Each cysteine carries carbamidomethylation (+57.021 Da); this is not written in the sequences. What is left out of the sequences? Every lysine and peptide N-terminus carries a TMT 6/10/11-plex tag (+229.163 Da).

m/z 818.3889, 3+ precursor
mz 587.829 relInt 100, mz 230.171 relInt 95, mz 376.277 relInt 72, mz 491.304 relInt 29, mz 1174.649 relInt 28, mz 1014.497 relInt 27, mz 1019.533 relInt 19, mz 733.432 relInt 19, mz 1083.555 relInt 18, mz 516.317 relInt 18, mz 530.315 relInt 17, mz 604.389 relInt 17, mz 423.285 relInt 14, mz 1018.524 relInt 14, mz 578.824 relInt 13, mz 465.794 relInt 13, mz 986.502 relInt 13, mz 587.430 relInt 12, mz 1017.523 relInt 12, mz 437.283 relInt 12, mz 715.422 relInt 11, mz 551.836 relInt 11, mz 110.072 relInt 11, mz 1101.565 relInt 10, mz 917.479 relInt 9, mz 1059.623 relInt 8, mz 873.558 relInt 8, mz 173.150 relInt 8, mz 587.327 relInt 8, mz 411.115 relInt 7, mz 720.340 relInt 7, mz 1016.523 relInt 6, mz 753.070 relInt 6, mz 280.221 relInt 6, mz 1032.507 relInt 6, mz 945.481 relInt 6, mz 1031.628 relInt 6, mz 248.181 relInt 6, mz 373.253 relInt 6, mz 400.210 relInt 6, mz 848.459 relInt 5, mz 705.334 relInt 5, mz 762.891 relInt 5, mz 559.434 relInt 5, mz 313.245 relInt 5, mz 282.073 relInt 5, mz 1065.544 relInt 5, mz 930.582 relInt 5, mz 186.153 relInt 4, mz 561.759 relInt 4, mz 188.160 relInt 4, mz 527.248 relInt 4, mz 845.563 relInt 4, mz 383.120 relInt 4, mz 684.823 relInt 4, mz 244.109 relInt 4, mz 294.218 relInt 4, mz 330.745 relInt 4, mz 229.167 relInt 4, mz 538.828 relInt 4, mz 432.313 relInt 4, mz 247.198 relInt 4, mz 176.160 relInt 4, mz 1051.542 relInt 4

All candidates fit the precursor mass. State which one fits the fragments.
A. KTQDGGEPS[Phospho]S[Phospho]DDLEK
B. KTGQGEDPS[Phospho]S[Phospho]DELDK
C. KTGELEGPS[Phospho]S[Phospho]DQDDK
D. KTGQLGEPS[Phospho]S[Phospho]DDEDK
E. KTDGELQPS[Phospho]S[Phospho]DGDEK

B, peptide KTGQGEDPS[Phospho]S[Phospho]DELDK. Matched b and y ions per candidate: 7 for A, 16 for B, 6 for C, 7 for D and 4 for E.

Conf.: firm
Marked peaks: 376.277 y1 +K, 491.304 y2 +D, 604.389 y3 +L, 733.432 y4 +E, 848.459 y5 +D, 587.430 b1 +K, 294.218 b1++, 373.253 b3++ +TG, 873.558 b4 +Q, 437.283 b4++, 930.582 b5 +G, 465.794 b5++, 1059.623 b6 +E, 530.315 b6++, 1174.649 b7 +D, 587.829 b7++, 715.422 y4-H2O, 917.479 y6-H3PO4, 578.824 b7-H2O++, 559.434 a1, 845.563 a4, 1031.628 a6, 230.171 cleaved tag